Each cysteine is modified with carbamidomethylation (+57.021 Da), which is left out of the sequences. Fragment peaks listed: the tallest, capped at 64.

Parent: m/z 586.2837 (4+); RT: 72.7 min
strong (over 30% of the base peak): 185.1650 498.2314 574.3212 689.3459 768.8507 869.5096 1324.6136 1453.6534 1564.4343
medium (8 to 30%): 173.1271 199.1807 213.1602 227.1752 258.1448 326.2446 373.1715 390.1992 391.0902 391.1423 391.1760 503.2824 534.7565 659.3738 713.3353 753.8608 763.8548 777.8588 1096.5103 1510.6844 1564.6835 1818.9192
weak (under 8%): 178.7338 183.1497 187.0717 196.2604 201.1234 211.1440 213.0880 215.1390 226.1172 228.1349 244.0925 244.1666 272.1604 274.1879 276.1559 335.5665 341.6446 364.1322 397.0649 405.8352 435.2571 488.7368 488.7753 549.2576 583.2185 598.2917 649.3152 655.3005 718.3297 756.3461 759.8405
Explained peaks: 276.1559 [y2], 390.1992 [y3], 503.2824 [y4], 574.3212 [y5], 689.3459 [y6], 213.1602 [b2], 326.2446 [b3], 1096.5103 [b11], 1324.6136 [b13], 1453.6534 [b14], 258.1448 [y2-18], 373.1715 [y3-17], 185.1650 [a2], 173.1271 [int TV-28], 187.0717 [int DA], 199.1807 [int II-28], 201.1234 [int TV], 227.1752 [int II], 228.1349 [int LN], 244.0925 [int NE]
Match: VIILMGSGADTVEETVDALNEK plus a calcium ion in place of two protons (+37.947 Da), site not determined
Assignment confidence: weak
Competing matches: none close
Observed mass: 2341.106 Da

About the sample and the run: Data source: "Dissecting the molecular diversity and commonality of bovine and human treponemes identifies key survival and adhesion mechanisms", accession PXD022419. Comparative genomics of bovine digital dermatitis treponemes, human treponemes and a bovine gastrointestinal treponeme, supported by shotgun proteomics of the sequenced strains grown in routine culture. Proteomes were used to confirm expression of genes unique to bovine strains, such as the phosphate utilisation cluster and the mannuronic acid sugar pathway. Experimental condition: organism: Treponema phagedenis; material: cell pellet. The digest was prepared with trypsin. Instrument | Q Exactive.